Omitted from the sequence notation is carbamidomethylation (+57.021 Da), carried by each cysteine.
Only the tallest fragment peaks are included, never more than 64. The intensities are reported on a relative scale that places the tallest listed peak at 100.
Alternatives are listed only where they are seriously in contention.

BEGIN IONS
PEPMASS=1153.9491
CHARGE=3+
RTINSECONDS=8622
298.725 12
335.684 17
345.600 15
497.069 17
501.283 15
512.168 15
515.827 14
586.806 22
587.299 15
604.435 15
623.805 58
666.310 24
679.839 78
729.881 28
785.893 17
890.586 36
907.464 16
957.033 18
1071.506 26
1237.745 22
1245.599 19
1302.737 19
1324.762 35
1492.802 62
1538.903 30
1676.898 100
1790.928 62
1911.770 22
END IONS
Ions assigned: 1676.898 = y15; 679.839 = b12^2+; 1790.928 = y16; 1492.802 = y13; 666.310 = y6; 1245.599 = b11; 907.464 = y8; 501.283 = internal-PQFK
Peptide: DAPQFKPNFAELVLVNPSPVLIYQISSSETR (0.60); else anything else (0.40)

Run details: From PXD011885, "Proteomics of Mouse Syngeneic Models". In terms of species, the sample is from Mus musculus. Ten commonly used mouse syngeneic tumor models were characterised by proteomics, alongside genomics and transcriptomics, to compare them with human tumors for immuno-oncology model selection. Cells grown in vitro and tumors grown in immunocompetent strain-matched mice were split into membrane-enriched and soluble fractions. These runs are membrane fractions, one per model. Lysis in 100 mM sodium carbonate; 20,000 g pellet as membrane fraction solubilised in RIPA; FASP digestion with trypsin/LysC; nano-LC C18 EASY-Spray column on Q Exactive, label-free (LFQ). Experimental condition: strain: RENCA; tumor type: renal cancer; extract: membrane-enriched fraction. The proteins were cleaved with trypsin. Run on Q Exactive, fragmented with HCD.